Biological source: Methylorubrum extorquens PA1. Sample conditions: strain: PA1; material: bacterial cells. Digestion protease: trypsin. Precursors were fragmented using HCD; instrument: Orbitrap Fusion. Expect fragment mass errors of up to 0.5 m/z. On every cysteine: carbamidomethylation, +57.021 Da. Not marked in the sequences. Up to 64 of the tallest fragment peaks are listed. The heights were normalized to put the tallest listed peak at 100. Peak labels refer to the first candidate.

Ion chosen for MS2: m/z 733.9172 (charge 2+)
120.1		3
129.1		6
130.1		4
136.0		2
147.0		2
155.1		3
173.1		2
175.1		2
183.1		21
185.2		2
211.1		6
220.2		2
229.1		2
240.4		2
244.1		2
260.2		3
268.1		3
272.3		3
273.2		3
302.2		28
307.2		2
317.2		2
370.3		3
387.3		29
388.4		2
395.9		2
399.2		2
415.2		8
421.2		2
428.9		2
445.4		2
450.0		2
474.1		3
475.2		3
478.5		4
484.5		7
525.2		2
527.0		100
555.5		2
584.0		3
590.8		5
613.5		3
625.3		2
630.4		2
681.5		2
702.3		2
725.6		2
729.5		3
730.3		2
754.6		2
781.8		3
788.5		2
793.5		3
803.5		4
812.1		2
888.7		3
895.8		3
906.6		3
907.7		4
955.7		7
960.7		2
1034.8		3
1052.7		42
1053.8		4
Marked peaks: [(129.1, "y_1-H2O"), (147.0, "y_1"), (260.2, "y_2"), (302.2, "b_3"), (387.3, "a_4"), (415.2, "b_4"), (527.0, "y_9++"), (613.5, "y_5-NH3"), (630.4, "y_5"), (729.5, "y_6"), (955.7, "y_8"), (1052.7, "y_9"), (1053.8, "y_9 isotope")]
Matches:
- FGPLPPEVEQLLK - secure, 99%
Mods: none | Elemental formula: C70H111N15O19 | Calculated mass: 1465.8181 Da | From protein: Transcription-repair-coupling factor (mfd, A0AAX3WE50) | Observed mass: 1465.820 Da | Order not shown by the fragments: F1-P3, P6-E7, E9-L11